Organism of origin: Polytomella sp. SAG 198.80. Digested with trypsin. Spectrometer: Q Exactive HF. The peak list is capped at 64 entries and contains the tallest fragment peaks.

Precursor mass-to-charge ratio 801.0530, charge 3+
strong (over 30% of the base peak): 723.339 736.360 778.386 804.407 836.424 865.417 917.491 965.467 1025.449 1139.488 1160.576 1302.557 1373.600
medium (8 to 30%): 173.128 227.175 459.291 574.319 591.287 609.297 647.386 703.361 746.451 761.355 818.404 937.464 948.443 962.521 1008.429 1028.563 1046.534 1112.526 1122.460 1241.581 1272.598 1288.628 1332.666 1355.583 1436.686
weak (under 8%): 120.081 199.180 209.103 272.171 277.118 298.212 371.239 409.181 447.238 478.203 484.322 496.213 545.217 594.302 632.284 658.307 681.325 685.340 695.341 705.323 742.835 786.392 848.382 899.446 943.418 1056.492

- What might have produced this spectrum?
  AHAESINLEFENEITEDQALK
Assignment confidence: high, 99%

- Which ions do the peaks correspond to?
  imm F at 120.081 | b2 at 209.103 | internal EF at 277.118 | b4 at 409.181 | y4 at 459.291 | b5-H2O at 478.203 | b5 at 496.213 | y5 at 574.319 | b6-H2O at 591.287 | b6 at 609.297 | a7 at 695.341 | y6 at 703.361 | b7-H2O at 705.323 | b7 at 723.339 | b13^2 at 742.835 | y7-H2O at 786.392 | y7 at 804.407 | b8 at 836.424 | y8 at 917.491 | b9-NH3 at 948.443 | b9 at 965.467 | y9 at 1046.534 | b10 at 1112.526 | y10 at 1160.576 | b11 at 1241.581 | y11-NH3 at 1272.598 | y12 at 1436.686
Likely also present: LLAYNC[+57.0215]SPSFNWK (2+), giving b2 at 227.175 | b3 at 298.212 | y4 at 594.302 | y6 at 778.386 | y7 at 865.417 | y8 at 1025.449 | y9 at 1139.488 | y10 at 1302.557